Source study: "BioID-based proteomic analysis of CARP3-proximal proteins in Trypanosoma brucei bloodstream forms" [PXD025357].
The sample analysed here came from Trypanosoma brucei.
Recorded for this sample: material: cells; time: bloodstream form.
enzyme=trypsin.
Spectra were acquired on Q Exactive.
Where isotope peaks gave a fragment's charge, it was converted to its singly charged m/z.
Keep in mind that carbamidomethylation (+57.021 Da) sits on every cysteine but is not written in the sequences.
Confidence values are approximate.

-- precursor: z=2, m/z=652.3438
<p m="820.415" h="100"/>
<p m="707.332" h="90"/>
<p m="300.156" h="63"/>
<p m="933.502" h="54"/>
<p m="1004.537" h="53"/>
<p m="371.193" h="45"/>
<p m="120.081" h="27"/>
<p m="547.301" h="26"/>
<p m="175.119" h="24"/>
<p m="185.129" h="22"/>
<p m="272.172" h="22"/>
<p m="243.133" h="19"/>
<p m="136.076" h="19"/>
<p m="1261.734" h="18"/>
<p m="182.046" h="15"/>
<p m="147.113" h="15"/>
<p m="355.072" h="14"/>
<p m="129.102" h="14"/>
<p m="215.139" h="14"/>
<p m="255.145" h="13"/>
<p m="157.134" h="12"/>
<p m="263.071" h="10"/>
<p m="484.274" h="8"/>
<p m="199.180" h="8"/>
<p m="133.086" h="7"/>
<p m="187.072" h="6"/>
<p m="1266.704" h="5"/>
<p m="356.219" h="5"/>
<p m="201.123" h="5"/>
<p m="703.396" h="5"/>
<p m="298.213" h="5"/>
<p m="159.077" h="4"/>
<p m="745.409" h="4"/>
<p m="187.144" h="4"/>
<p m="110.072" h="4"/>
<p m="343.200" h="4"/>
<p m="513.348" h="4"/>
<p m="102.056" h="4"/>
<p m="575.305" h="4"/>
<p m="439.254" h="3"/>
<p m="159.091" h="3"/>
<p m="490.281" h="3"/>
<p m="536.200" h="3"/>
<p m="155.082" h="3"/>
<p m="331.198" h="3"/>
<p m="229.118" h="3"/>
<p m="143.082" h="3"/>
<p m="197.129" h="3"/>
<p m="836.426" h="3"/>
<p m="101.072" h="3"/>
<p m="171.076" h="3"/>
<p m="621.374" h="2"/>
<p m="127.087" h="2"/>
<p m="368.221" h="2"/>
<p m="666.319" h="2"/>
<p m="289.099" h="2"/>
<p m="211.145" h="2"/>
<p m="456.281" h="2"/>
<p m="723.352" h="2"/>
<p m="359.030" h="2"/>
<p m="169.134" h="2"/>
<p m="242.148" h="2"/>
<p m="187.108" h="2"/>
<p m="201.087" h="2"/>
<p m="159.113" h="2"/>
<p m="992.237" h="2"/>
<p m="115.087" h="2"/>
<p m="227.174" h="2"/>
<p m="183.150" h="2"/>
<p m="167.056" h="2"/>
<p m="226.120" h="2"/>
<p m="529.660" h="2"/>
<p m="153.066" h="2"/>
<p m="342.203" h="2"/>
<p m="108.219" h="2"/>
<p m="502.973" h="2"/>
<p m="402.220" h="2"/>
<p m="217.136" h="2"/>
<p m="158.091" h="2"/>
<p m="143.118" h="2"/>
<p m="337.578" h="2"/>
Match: ADIAILCGAFPR [high]
Mods: only the fixed ones
Chemical formula: C58H94N16O16S
Precursor error: -1.8 ppm
Intensity explained: 70%
Cleavages seen: 9 of 11
Source protein: Malate dehydrogenase (Tb11.01.3040, Q383F3)
Order not fixed by the main ion series: A1-D2, A9-F10
Peaks accounted for:
175.119,y1
272.172,y2
490.281,y4
547.301,y5
707.332,y6
820.415,y7
933.502,y8
1004.537,y9
187.072,b2
300.156,b3
371.193,b4
484.274,b5
158.091,y1-NH3
255.145,y2-NH3
159.077,a2
343.200,a4
456.281,a5
157.134,IA-CO internal
185.129,IA internal
199.180,IL-CO internal
201.123,DI-CO internal
227.174,IL internal
229.118,DI internal
289.099,CGA internal
298.213,IAI internal
120.081,F immonium